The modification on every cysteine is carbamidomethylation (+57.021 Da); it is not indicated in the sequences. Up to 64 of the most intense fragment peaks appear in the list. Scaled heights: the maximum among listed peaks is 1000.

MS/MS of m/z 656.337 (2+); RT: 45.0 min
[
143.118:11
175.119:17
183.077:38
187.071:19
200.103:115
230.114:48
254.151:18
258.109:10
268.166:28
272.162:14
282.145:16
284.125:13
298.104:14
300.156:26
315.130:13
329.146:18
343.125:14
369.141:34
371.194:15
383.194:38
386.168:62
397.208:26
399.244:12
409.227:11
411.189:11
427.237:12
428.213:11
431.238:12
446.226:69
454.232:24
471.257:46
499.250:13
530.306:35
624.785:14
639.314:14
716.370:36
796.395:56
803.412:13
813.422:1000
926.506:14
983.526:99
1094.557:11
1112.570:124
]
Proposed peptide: AQEGIPGEVQQR
Match probability: 99%
Could also be: none in contention
Explained intensity: 89%
Bonds covered: 8 of 11
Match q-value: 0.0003
Annotation:
- 813.422: y7
- 1112.570: y10
- 200.103: b2
- 983.526: y9
- 386.168: b4
- 796.395: y7-NH3
- 230.114: internal QE-CO
- 471.257: a5
- 383.194: internal PGEV
- 183.077: b2-NH3
- 716.370: y6
- 530.306: y4
- 369.141: b4-NH3
- 268.166: internal GIP
- 300.156: internal EGI
- 397.208: internal EGIP
- 187.071: internal EG
- 329.146: b3
- 175.119: y1
- 282.145: internal EGI-H2O
- 926.506: y8
- 639.314: internal PGEVQQ
- 315.130: internal QEG
- 499.250: b5
- 284.125: internal PGE
- 431.238: y3
- 428.213: internal QEGI
- 1094.557: y10-H2O
- 258.109: internal QE

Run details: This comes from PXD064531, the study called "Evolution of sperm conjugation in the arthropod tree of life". Experimental condition: organism: Cuerna striata; material: spermatostyles (pooled from several males); extract: SDS-PAGE gel slice, in-gel tryptic digest; fraction: gel slice 3. Protease: trypsin. Spectra from Orbitrap Fusion Lumos.